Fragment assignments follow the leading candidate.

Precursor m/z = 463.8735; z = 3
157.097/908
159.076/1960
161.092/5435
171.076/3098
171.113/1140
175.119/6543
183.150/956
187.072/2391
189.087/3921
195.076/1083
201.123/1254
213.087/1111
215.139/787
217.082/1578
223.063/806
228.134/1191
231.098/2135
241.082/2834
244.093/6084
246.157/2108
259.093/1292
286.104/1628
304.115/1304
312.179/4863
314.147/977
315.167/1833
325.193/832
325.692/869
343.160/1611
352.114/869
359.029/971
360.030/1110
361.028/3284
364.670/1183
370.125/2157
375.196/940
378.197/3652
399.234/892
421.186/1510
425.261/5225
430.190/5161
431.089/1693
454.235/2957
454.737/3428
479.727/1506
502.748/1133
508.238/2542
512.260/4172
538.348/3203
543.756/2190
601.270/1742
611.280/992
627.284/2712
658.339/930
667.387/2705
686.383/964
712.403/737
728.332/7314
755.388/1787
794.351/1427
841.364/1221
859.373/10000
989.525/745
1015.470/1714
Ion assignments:
175.12: y1 +R
246.16: y2 +A
375.20: y3 +E
512.26: y4 +H
627.28: y5 +D
314.15: y5++
728.33: y6 +T
364.67: y6++
859.37: y7 +M
430.19: y7++
479.73: y8++ +V
1015.47: y9 +G
508.24: y9++
543.76: y10++ +A
601.27: y11++ +D
189.09: b2 +ST
304.12: b3 +D
841.36: y7-H2O
421.19: y7-H2O++
171.08: b2-H2O
286.10: b3-H2O
161.09: a2
157.10: int. GV
159.08: int. DA-CO
187.07: int. DA
217.08: int. TD
228.13: int. AGV
244.09: int. DAG
343.16: int. DAGV
Putative IDs:
  STDAGVMTDHEAR - high, 99%
Elemental formula: C54H88N18O23S
Monoisotopic mass: 1388.5990 Da
Cleavages seen: 11 of 12
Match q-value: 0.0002
From protein: Small ribosomal subunit protein uS8 (rpsH, O67566)
Protein positions: 143-155
Organism: Aquifex aeolicus
Neutral mass: 1388.599 Da
Specificity: one end was not made by the enzyme
Order not shown by the fragments: S1-T2

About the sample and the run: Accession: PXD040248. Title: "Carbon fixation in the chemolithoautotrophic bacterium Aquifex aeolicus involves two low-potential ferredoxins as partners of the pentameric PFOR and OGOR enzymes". Source organism: Aquifex aeolicus. Sample details: strain: VF5; material: cells; medium: SME mineral medium with thiosulfate under H2/CO2; time: late exponential phase; extract: total protein extract (5% SDS), S-Trap digestion. Cleaved with trypsin. The spectra come from Q Exactive, and fragmentation was by HCD.